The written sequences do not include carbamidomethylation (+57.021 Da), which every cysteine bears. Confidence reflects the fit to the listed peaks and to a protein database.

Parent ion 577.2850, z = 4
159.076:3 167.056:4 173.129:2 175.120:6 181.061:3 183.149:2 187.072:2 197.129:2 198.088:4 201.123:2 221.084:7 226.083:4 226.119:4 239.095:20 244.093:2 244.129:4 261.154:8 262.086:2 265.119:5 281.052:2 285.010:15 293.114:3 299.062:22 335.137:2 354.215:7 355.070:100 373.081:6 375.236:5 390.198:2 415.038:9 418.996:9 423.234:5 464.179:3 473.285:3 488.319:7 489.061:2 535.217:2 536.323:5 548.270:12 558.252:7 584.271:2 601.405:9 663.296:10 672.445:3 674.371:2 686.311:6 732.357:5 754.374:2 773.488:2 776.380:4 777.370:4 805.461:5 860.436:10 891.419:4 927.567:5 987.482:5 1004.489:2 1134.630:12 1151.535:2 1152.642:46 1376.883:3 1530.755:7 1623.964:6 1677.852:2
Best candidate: DAKDQAGIDKIM[+15.9949]IDLDGTENK
Match confidence: very high, 99%
Elemental formula: C95H160N26O38S | Precursor error: +0.1 ppm | Explained intensity: 18% | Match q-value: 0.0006 | Measured neutral mass: 2305.111 Da
Peak annotations:
159.08,a2
187.07,b2
244.13,y2-NH3
261.15,y2
390.20,y3
548.27,y5
558.25,b5
663.30,y6
686.31,b7
754.37,y13++
776.38,y7
891.42,y8
987.48,y9-NH3
1004.49,y9
1151.54,y10
1530.76,b14
1677.85,y15

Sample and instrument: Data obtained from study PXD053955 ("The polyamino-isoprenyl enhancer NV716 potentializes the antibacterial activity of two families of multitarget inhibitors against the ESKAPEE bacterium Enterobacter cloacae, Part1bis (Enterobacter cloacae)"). Species sampled: Enterobacter cloacae. Recorded for this sample: strain: ATCC 23355; material: cell lysate; extract: streptavidin enrichment of click-labelled proteins. The digest was prepared with trypsin. Spectra were acquired on Q Exactive Plus. Fragments with a clear isotope pattern were recalculated as singly charged ions.